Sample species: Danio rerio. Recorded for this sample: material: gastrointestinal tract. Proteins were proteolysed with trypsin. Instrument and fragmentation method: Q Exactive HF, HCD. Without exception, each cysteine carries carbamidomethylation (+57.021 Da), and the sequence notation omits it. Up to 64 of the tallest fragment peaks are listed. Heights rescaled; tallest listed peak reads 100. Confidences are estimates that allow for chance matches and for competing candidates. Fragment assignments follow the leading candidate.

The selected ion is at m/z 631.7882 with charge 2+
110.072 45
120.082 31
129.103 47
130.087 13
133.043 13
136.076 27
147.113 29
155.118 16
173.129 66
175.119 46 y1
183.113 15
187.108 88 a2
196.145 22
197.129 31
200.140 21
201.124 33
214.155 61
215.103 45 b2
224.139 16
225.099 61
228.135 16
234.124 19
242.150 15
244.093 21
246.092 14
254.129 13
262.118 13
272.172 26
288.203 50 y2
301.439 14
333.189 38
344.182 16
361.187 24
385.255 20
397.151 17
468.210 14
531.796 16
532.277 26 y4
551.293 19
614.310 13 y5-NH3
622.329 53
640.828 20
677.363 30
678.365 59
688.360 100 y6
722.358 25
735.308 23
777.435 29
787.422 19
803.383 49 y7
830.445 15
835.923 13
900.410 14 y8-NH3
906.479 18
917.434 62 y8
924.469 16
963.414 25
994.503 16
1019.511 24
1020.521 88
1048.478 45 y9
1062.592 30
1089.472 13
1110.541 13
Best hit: DVMNDGVEDLR (prob. 99%)
Modified residues: none; Theoretical neutral mass: 1261.5609 Da; Backbone bonds with an ion: 7 of 10; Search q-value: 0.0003; Protein: Glutathione S-transferase (gstp1.2, Q9DDU5); Residues: 91-101; Species: Danio rerio; Observed mass: 1261.562 Da; Termini: one end was not made by the enzyme; Stretches of unproven order: D1-V2, G6-V7, E8-D9